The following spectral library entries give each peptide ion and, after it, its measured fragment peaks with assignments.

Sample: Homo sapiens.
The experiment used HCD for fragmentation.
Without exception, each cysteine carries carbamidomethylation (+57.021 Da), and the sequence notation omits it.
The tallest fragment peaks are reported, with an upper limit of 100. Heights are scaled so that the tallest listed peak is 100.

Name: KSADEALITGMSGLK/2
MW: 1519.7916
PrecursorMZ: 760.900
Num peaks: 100
117.103 4
120.081 5
129.102 96 y1-H2O
130.086 22 y1-NH3
131.081 3 internal-SA-CO
136.075 54
143.117 19 internal-GL-CO
147.112 27 y1
155.117 5
157.390 3
159.075 16 internal-SA
161.092 4
171.112 18 internal-GL
175.119 4
187.070 6 internal-AD
195.112 5
198.123 17 b2-H2O
199.107 5 b2-NH3
207.112 5
216.134 6 b2
218.149 4
219.099 49
219.846 4
225.159 4
226.118 4
228.133 27
244.091 6
244.165 4
245.074 5 internal-DE
251.148 6
253.092 5
253.117 9
260.195 9 y2
269.158 9 b3-H2O
274.102 4 internal-SAD
287.170 8 b3
316.112 9 internal-ADE
317.216 23 y3
326.145 8
333.174 5
339.164 8
353.216 7
356.192 7
362.134 4
376.149 19
382.162 21
384.183 14 b4-H2O
385.172 6 b4-NH3
387.148 7 internal-ADEA
388.216 17
402.198 34 b4
404.250 50 y4
407.191 7
453.199 5
471.211 24
482.222 5
484.753 5 b10-H2O 2+
500.225 7
513.226 9 b5-H2O
531.236 10 b5
569.254 5
587.265 9
590.318 6
592.312 62 y6
602.276 9 b6
675.343 6 y7-H2O
682.244 5
687.362 24 a7
693.356 100 y7
695.351 8
697.350 6 b7-H2O
698.345 8 b7-NH3
715.361 26 b7
748.380 22
751.894 17 parent-H2O 2+
752.400 31 parent-NH3 2+
753.394 9
806.443 89 y8
807.458 30
807.580 5
818.532 5
828.442 32 b8
861.398 5
919.522 57 y9
929.488 6 b9
986.513 9 b10
990.567 61 y10
992.561 8
1024.487 31
1119.599 45 y11
1123.555 7
1124.563 9
1216.563 6
1234.614 25 y12
1235.637 10
1261.608 17 b13
1305.654 23 y13
1306.675 18
1374.710 17 b14
1392.702 53 y14
Chance of being right: 0.99

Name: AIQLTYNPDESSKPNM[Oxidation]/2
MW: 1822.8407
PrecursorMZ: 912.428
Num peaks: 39
129.102 27
135.100 6
136.075 25 immonium Y
148.592 6
157.134 59 a2
166.053 7 y1
185.128 39 b2
197.128 7
197.574 7
212.102 27 internal-NP
213.086 10 internal-PD
214.155 8 internal-IQ-CO
217.260 6
242.149 38 internal-IQ
294.154 6
313.186 100 b3
318.146 8
325.187 33
342.130 31 internal-PDE
377.147 61 y3
383.226 8
426.273 10 b4
429.164 6
431.229 8
505.244 10 y4
509.306 11 b5-H2O
516.195 8 internal-PDESS
527.823 8
644.286 79 internal-PDESSK
672.371 9 b6-H2O
679.306 11 y6
689.246 7
758.341 8
808.348 10 y7
956.438 28
1020.419 54 y9
1021.435 32
1135.479 13
1399.582 9
Chance of being right: 0.99